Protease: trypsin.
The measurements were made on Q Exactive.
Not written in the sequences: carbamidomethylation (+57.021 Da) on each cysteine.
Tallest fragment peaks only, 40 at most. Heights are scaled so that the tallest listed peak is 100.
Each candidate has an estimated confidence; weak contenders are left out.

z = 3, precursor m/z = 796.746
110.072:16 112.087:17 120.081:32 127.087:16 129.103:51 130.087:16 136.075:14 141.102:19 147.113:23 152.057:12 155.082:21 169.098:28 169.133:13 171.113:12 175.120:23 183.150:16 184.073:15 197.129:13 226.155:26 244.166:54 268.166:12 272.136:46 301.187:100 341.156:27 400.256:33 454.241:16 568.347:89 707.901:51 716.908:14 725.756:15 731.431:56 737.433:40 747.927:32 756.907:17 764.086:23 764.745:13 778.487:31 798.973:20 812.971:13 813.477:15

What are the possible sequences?
1. RDS(+79.97)IIRPANLLNS(+79.97)PIPAVGPK (confidence 99%)

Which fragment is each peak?
y3 = 301.187, y6 = 568.347, y2 = 244.166, y1-H2O = 129.103, b2 = 272.136, y4 = 400.256, y8 = 778.487, internal PA = 169.098, b3-H3PO4 = 341.156, y2-H2O = 226.155, y1 = 147.113, p-H3PO4+++ = 764.086, internal GP = 155.082, internal PA-CO = 141.102, imm. R-NH3 = 112.087, b4-H3PO4 = 454.241, internal GP-CO = 127.087, y1-NH3 = 130.087, y16-H3PO4++ = 813.477, internal PAV = 268.166, internal AV = 171.113

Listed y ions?
y1, y2, y3, y4, y6 and y8.